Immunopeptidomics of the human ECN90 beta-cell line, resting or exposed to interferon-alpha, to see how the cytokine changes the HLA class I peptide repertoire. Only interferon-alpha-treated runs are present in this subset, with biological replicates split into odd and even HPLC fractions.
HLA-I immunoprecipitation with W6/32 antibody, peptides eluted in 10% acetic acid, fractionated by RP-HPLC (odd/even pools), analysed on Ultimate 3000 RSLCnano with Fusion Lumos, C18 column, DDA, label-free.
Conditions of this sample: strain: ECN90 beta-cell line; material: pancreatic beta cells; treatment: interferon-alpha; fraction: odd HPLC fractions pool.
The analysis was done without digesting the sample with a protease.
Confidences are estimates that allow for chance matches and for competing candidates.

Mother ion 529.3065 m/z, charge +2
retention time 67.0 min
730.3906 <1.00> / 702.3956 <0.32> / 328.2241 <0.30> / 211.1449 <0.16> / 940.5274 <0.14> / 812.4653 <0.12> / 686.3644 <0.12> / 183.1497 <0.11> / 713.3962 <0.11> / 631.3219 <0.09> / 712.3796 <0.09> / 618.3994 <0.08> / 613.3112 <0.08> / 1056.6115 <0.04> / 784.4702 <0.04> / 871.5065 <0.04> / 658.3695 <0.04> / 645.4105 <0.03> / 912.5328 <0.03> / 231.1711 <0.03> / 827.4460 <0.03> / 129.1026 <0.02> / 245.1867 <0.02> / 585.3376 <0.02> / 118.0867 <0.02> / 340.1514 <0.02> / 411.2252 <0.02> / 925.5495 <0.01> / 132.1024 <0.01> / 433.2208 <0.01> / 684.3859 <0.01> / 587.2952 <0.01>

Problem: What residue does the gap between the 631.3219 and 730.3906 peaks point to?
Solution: Gap of 99.0687 observed, consistent with residue mass 99.0684 for valine (V).

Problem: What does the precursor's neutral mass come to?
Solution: Neutral mass: 1056.598 Da; formula: (m/z − 1.00728) × 2.

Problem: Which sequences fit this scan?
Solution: REFPTVPLV
Match confidence: 99%

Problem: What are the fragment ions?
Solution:
ion	m/z
y1	118.0867
y2	231.1711
y3	328.2241
b3	433.2208
b5	631.3219
b6	730.3906
b7	827.4460
b8	940.5274
b5-H2O	613.3112
b6-H2O	712.3796
a6	702.3956
a8	912.5328
int(PL-CO)	183.1497
int(PL)	211.1449

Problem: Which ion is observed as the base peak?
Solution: m/z 730.3906 corresponds to b6, i.e. the first 6 residues (REFPTV), charge 1+.

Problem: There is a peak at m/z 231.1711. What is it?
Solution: It is y2 at m/z 231.1711: the last 2 residues (LV), charge 1+.

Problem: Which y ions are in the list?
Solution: y1, y2 and y3.

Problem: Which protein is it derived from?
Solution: UTP--glucose-1-phosphate uridylyltransferase (UGP2, Q16851), residues 422 to 430.